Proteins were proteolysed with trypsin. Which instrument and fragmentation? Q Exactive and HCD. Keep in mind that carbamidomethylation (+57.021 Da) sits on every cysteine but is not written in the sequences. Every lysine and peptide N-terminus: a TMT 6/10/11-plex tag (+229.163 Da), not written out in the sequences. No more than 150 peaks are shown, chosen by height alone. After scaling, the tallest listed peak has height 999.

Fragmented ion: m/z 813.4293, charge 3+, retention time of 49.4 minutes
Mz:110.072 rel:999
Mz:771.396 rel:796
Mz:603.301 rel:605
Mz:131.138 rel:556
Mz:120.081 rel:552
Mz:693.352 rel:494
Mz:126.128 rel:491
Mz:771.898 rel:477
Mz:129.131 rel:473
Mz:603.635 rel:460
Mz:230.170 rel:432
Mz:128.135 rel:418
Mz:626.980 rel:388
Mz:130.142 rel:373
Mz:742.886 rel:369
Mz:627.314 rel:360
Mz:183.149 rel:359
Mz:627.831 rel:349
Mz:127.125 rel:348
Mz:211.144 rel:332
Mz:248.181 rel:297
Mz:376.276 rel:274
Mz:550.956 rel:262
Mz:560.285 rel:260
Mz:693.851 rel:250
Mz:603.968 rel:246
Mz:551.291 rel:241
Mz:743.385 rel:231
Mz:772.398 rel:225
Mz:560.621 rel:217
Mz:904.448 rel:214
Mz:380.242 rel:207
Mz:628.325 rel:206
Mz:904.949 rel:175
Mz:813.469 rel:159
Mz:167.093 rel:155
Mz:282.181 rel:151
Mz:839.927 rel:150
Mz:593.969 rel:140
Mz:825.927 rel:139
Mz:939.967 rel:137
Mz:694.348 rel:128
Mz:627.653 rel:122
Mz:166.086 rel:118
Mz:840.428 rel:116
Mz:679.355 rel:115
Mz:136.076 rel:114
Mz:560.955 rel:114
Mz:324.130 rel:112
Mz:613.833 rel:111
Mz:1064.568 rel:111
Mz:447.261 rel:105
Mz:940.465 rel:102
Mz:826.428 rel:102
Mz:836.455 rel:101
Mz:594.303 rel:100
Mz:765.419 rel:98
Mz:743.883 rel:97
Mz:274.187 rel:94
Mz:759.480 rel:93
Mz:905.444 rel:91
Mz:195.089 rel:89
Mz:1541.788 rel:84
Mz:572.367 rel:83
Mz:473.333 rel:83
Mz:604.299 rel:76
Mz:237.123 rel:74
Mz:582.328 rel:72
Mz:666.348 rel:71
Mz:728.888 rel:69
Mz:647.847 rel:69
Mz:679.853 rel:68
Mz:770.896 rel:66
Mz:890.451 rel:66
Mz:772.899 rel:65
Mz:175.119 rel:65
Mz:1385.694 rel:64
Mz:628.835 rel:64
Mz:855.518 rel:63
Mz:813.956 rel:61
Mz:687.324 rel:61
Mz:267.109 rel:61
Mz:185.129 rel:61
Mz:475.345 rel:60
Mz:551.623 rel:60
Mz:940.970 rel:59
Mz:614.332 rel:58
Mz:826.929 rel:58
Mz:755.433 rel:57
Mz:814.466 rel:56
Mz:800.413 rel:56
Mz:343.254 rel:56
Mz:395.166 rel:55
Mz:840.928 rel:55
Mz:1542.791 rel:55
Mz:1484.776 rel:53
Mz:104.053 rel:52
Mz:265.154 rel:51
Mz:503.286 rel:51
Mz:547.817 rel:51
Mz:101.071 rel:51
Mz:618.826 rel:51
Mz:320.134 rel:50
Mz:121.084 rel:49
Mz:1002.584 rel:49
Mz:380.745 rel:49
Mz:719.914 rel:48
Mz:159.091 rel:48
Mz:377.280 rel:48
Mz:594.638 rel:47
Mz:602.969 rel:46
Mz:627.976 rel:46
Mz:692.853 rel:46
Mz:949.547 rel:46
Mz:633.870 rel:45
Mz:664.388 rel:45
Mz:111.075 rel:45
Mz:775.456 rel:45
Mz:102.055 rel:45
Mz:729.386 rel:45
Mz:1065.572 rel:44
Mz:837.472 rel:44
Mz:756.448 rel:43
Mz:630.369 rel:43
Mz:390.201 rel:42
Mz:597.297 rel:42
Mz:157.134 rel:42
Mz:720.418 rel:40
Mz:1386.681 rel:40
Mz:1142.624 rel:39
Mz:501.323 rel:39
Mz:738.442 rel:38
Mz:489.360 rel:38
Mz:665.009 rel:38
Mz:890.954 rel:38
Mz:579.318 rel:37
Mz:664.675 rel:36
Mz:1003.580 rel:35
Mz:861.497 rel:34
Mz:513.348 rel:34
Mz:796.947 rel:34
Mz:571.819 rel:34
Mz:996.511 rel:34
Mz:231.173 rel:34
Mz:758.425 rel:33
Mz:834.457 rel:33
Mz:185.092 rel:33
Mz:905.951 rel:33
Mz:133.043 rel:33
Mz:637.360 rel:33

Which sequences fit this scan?
KGDTFSCMVGHEALPLAF
Confidence: confident, 99%

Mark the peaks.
[(166.086, "y1"), (237.123, "y2"), (447.261, "y4"), (759.480, "b3"), (380.242, "b3²⁺"), (547.817, "b6²⁺"), (627.831, "b7²⁺"), (1385.694, "b8"), (693.352, "b8²⁺"), (1484.776, "b9"), (742.886, "b9²⁺"), (1541.788, "b10"), (771.396, "b10²⁺"), (839.927, "b11²⁺"), (904.448, "b12²⁺"), (939.967, "b13²⁺"), (996.511, "b14²⁺"), (618.826, "b7-H2O²⁺"), (157.134, "AL-CO internal"), (167.093, "GH-CO internal"), (183.149, "LP-CO internal"), (185.129, "AL internal"), (195.089, "GH internal"), (211.144, "LP internal"), (267.109, "HE internal"), (282.181, "ALP internal"), (324.130, "GHE internal"), (395.166, "GHEA internal"), (102.055, "immonium E"), (104.053, "immonium M"), (110.072, "immonium H"), (120.081, "immonium F"), (133.043, "immonium C(cam)"), (230.170, "cleaved tag"), (126.128, "reporter"), (127.125, "reporter"), (128.135, "reporter"), (129.131, "reporter"), (130.142, "reporter"), (131.138, "reporter"), (111.075, "immonium H iso1"), (121.084, "immonium F iso1"), (231.173, "cleaved tag iso1"), (380.745, "b3²⁺ iso1"), (693.851, "b8²⁺ iso1"), (694.348, "b8²⁺ iso2"), (743.385, "b9²⁺ iso1"), (743.883, "b9²⁺ iso2"), (771.898, "b10²⁺ iso1"), (772.398, "b10²⁺ iso2"), (772.899, "b10²⁺ iso3"), (840.428, "b11²⁺ iso1"), (840.928, "b11²⁺ iso2"), (904.949, "b12²⁺ iso1"), (905.444, "b12²⁺ iso2"), (905.951, "b12²⁺ iso3"), (940.465, "b13²⁺ iso1"), (940.970, "b13²⁺ iso2"), (1542.791, "b10 iso1")]

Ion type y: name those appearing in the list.
y1, y2 and y4.

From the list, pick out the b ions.
b3, b6, b7, b8, b9, b10, b11, b12, b13 and b14.

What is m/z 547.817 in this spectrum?
Ion b6²⁺ is the peak at m/z 547.817: the first 6 residues (KGDTFS), charge 2+.

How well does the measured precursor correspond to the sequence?
Calculated m/z 813.4253 implies an error of +5.0 ppm.